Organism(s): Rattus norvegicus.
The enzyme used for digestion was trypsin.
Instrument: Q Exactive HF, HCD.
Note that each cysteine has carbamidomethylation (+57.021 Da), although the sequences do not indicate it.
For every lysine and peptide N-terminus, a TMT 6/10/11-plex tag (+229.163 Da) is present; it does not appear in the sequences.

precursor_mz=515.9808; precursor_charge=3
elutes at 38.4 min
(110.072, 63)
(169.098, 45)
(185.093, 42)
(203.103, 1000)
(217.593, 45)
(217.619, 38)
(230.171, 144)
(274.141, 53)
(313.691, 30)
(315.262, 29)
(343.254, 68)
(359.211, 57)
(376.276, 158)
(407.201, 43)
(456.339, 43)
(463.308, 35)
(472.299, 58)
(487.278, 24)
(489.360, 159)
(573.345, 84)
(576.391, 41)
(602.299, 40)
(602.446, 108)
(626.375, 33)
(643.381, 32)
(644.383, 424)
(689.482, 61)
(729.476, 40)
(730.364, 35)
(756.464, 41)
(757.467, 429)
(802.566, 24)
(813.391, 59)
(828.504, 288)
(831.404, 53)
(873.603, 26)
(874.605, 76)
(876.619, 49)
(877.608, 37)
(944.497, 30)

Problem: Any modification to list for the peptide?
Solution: Nope.

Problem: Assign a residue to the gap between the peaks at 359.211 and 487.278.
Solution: Taking the difference yields 128.067, in agreement with glutamine (Q), residue mass 128.059.

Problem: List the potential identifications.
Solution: EQDQTLLLK
Probability: 99%

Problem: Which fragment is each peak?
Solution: y1 (376.276); y2 (489.360); y3 (602.446); b1 (359.211); b2 (487.278); b3 (602.299); b4 (730.364); b5 (831.404); b6 (944.497); b5-H2O (813.391); cleaved tag (230.171)